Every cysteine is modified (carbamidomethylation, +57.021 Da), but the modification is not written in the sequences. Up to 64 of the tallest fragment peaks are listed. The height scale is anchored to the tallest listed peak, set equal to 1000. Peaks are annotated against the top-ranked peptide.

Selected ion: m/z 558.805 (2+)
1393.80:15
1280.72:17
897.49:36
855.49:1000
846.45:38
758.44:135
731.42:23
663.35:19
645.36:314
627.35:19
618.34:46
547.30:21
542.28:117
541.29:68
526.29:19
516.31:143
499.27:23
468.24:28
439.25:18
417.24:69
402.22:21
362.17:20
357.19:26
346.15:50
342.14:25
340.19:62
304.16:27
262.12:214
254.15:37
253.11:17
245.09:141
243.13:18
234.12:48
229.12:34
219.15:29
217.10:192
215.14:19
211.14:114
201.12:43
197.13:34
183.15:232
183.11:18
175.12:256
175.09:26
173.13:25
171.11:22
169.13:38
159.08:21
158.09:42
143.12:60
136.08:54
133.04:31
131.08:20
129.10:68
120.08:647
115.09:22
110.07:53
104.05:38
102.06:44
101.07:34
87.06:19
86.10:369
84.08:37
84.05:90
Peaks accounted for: 84.05 Imm-E-H2O | 86.10 Imm-L/I | 87.06 Imm-N | 102.06 Imm-E | 120.08 Imm-F | 158.09 y1-NH3 | 175.12 y1 | 183.15 int. PL-CO | 201.12 int. EV-CO | 211.14 int. PL | 215.14 int. LE-CO | 229.12 int. EV | 234.12 a2 | 243.13 int. LE | 245.09 b2-NH3 | 262.12 b2 | 304.16 y2 | 340.19 int. PLE | 342.14 b3-NH3 | 417.24 y3 | 439.25 int. PLEV | 516.31 y4 | 627.35 y5-H2O | 645.36 y5 | 758.44 y6 | 855.49 y7
Best candidate: FNPLEVLER, confident, 99%
PTMs: none
Theoretical neutral mass: 1115.5975 Da
Share of listed intensity explained: 74%
Bonds covered: 7 of 8
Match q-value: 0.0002
Protein match: Pentacotripeptide-repeat region of PRORP domain-containing protein (NEMVEDRAFT_v1g80977, A7RGN6)
Protein positions: 77-85
Species: Nematostella vectensis
Observed mass: 1115.595 Da
Residues the ladder does not order: F1-N2

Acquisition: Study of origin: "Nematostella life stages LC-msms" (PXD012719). Source organism: Nematostella vectensis. Proteins were cut into peptides with trypsin. The instrument used was Q Exactive. Multiply charged fragments may be listed at their singly charged m/z, since the data were charge-deconvoluted.